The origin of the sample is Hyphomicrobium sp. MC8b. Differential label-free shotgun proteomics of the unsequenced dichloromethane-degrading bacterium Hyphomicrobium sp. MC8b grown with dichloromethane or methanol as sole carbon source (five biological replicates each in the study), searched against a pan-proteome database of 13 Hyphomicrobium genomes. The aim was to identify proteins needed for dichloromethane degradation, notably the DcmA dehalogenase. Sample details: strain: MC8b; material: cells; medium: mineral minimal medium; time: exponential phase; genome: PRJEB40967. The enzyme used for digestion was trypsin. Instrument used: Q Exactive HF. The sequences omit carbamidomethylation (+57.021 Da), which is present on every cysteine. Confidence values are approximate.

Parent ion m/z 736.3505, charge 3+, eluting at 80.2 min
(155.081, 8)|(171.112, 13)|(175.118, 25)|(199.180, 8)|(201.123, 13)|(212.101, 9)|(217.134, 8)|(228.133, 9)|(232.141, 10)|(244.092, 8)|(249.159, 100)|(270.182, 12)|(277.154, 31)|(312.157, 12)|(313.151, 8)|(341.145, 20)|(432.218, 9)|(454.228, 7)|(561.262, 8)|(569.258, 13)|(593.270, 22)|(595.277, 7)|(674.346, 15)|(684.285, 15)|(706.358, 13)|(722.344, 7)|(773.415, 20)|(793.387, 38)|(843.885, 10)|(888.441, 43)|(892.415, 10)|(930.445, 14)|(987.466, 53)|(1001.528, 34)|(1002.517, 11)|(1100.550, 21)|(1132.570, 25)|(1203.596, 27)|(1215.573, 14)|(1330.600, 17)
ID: YIFPGGELDDIGHSIAAM(ox)ER
Reliability: confident, 99%
PTMs: oxidation on M18 | Molecular formula: C97H147N25O32S | Precursor mass error: -3.1 ppm | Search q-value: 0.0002 | Source protein: Cyclopropane-fatty-acyl-phospholipid synthase (SAMN04488557_4119, A0A1I7NWW7)
Fragment ions:
m/z 175.118: y1
m/z 593.270: y5
m/z 706.358: y6
m/z 793.387: y7
m/z 930.445: y8
m/z 987.466: y9
m/z 1100.550: y10
m/z 1215.573: y11
m/z 1330.600: y12
m/z 722.344: y13²⁺
m/z 843.885: y16²⁺
m/z 892.415: y17²⁺
m/z 595.277: y17³⁺
m/z 277.154: b2
m/z 249.159: a2
m/z 155.081: PG internal
m/z 201.123: SI internal
m/z 212.101: PGG internal
m/z 244.092: GGE internal
m/z 341.145: PGGE internal
m/z 454.228: PGGEL internal
m/z 569.258: PGGELD internal
Looks chimeric with: IGVAMIDVLEAEGR [z=2] - b2 171.112, y2 232.141, b3 270.182, y4 432.218, y5 561.262, y6 674.346, y7 773.415, y8 888.441, y9 1001.528, y10 1132.570, y11 1203.596